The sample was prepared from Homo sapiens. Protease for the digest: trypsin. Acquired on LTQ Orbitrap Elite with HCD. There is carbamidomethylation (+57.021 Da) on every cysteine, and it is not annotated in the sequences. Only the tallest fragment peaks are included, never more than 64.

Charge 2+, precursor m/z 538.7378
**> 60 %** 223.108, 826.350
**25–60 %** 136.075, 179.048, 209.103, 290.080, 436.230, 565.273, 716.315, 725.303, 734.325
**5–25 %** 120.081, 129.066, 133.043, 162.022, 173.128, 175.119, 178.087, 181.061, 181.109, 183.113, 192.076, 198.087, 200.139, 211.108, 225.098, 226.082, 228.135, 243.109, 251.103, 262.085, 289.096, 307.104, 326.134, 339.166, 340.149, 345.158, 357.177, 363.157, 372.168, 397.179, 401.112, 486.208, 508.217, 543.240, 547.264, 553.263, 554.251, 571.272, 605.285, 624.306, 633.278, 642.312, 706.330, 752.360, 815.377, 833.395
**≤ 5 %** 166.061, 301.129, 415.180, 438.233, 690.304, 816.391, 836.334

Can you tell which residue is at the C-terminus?
Cysteine, symbol C.

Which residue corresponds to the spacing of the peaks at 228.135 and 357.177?
The peaks are 129.042 apart, matching glutamate (E) with residue mass 129.043.

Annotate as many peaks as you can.
179.05 → y1 +C
307.10 → y2 +Q
228.14 → b2 +QV
357.18 → b3 +E
571.27 → b5 +VD
642.31 → b6 +A
289.10 → y2-H2O
290.08 → y2-NH3
211.11 → b2-NH3
339.17 → b3-H2O
340.15 → b3-NH3
438.23 → b4-H2O
553.26 → b5-H2O
554.25 → b5-NH3
752.36 → b7-H2O
200.14 → a2
415.18 → int EVDA
133.04 → C(cam) immonium

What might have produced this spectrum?
#1 QVEVDAQQC | 99%

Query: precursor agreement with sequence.
The error is +0.6 ppm, given a calculated m/z of 538.7375.

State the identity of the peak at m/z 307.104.
The peak at m/z 307.104 belongs to y2, i.e. the last 2 residues (QC), charge 1+.